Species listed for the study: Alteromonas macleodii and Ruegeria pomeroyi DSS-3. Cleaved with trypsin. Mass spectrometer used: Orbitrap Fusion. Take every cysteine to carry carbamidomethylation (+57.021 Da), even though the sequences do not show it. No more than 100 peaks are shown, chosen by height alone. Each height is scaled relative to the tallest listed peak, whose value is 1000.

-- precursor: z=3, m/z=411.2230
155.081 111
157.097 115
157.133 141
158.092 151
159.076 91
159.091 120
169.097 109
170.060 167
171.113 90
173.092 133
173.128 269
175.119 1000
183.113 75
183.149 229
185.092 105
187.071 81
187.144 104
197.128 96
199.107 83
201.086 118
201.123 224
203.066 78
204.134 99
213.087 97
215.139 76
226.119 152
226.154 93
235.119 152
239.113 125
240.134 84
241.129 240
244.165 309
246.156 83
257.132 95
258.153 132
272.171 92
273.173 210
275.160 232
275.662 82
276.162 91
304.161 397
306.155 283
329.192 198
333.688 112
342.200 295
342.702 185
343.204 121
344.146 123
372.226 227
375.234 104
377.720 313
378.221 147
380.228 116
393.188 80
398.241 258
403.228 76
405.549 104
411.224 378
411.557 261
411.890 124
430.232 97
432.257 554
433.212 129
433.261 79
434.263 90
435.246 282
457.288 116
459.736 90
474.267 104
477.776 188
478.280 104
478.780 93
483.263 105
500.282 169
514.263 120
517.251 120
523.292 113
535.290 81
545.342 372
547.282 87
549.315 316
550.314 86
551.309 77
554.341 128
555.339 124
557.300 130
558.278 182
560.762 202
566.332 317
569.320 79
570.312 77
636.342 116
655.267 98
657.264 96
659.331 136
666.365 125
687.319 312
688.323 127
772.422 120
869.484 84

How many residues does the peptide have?
The peptide is 9 residues long.

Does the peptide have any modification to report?
No, none to report.

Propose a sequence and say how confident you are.
WRNTELKER (99%)

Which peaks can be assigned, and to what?
175.119 [y1], 432.257 [y3], 304.161 [y2], 411.224 [precursor 3+], 545.342 [y4], 687.319 [b5], 411.557 [precursor 3+ 13C], 273.173 [y4 2+], 558.278 [b4], 158.092 [y1-NH3], 659.331 [a5], 688.323 [b5 13C], 411.890 [precursor 3+ 13C2], 159.091 [imm W], 523.292 [y8 2+], 405.549 [precursor-NH3 3+], 433.261 [y3 13C]

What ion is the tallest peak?
At m/z 175.119 the ion is y1, which denotes the last residue (R), charge 1+.

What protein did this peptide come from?
site-specific DNA-methyltransferase (adenine-specific) (SPO1926, Q5LS45, Ruegeria pomeroyi), residues 10 to 18.

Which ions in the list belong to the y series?
y1, y2, y3, y4 and y8.

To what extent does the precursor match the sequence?
Against the calculated m/z of 411.2229, the error is +0.2 ppm.